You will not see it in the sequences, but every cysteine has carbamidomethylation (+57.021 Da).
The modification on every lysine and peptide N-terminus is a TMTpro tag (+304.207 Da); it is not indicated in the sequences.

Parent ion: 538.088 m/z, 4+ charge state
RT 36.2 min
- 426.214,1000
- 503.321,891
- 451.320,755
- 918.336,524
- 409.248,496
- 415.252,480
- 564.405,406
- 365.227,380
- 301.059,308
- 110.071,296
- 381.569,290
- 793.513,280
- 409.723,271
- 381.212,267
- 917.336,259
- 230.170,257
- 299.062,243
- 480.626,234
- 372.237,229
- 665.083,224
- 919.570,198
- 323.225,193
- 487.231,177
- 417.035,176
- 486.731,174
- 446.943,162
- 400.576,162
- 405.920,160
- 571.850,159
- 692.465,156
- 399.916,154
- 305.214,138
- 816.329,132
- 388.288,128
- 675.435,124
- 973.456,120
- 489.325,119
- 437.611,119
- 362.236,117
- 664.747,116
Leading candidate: GPNKHTLTQIK (confidence 99%)
Chemical formula: C78[13C]21H168N20[15N]6O25 | Calculated monoisotopic mass: 2148.3201 Da | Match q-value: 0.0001 | From protein: T-complex protein 1 subunit zeta (Cct6a, P80317) | Species: Mus musculus | Stretches of unproven order: P2-K4
Marked peaks: 110.071 imm H, 305.214 tag ion, 362.236 b1, 381.569 b5+++, 415.252 b6+++, 451.320 y1, 503.321 b4++, 564.405 y2, 571.850 b5++, 675.435 y3-NH3, 692.465 y3, 793.513 y4

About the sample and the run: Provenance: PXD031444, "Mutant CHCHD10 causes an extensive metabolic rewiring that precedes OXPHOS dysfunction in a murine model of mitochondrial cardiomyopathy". In terms of species, the sample is from Mus musculus. Experimental condition: material: heart. The digesting enzyme was trypsin. Which instrument and fragmentation? Orbitrap Fusion Lumos and HCD.